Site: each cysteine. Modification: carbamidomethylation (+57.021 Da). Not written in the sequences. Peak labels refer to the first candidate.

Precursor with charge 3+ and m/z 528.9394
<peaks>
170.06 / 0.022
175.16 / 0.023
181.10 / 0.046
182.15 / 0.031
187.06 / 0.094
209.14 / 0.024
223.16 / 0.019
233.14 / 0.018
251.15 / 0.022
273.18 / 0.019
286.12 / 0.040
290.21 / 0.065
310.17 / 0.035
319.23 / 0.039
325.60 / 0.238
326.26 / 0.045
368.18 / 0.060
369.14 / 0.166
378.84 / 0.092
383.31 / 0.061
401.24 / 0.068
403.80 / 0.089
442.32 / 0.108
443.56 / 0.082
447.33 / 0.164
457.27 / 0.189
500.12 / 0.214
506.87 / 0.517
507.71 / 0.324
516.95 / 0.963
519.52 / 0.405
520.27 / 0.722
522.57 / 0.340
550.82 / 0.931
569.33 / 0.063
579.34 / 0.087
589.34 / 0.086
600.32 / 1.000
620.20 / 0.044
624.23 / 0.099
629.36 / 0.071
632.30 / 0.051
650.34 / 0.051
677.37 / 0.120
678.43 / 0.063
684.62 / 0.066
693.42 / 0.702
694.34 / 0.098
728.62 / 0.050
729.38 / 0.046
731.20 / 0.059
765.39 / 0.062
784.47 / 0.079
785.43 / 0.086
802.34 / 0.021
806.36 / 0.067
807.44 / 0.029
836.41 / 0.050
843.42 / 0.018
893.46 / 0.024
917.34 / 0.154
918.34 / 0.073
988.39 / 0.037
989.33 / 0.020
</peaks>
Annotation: [(181.10, "y1+ +R[Label:13C(6)]"), (310.17, "y2+ +E"), (442.32, "y3+ +K[Label:2H(4)]"), (579.34, "y4+ +H"), (290.21, "y4++"), (650.34, "y5+ +A"), (325.60, "y5++"), (765.39, "y6+ +D"), (383.31, "y6++"), (836.41, "y7+ +A"), (500.12, "y8++ +Y"), (550.82, "y9++ +T"), (600.32, "y10++ +V"), (693.42, "y12++ +GE"), (632.30, "y5-H2O+"), (368.18, "b4-H2O+"), (369.14, "b4-NH3+"), (569.33, "b6-NH3+"), (802.34, "b8-H2O+"), (917.34, "b9-H2O+"), (988.39, "b10-H2O+"), (918.34, "b9-H2O+ isotope")]
Putative peptide: QAGEVTYADAHK[Label:2H(4)]ER[Label:13C(6)]
Posterior probability: 99%
Next best: nothing close
Mods: a SILAC label on K12 and a heavy SILAC label on R14 | Calculated mass: 1583.7937 Da | Mass error: +1.7 ppm | Explained intensity: 44% | Bonds covered: 11 of 13 | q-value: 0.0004 | Taxon: Homo sapiens | Neutral mass: 1583.796 Da | Order not fixed by the main ion series: Q1-A2, G3-E4

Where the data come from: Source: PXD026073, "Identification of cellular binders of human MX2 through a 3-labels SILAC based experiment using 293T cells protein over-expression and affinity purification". The sample material stems from Homo sapiens. The study searches for cellular proteins that bind the interferon-induced antiviral protein MX2 in human 293T cells. Tagged MX2, MX1, the MX2 R11-13A mutant, GFP or GFP fused to the MX2 amino-terminal domain, or empty vector were over-expressed in cells labelled by 3-plex SILAC, affinity purified, pooled and compared by binding protein ratios. Recorded for this sample: strain: 293T; material: cell lysate; extract: streptavidin affinity purification. Proteins were proteolysed with trypsin. Measurements were performed with LTQ Orbitrap Velos as the instrument. Fragments were measured at unit resolution, so match them within 0.5 m/z.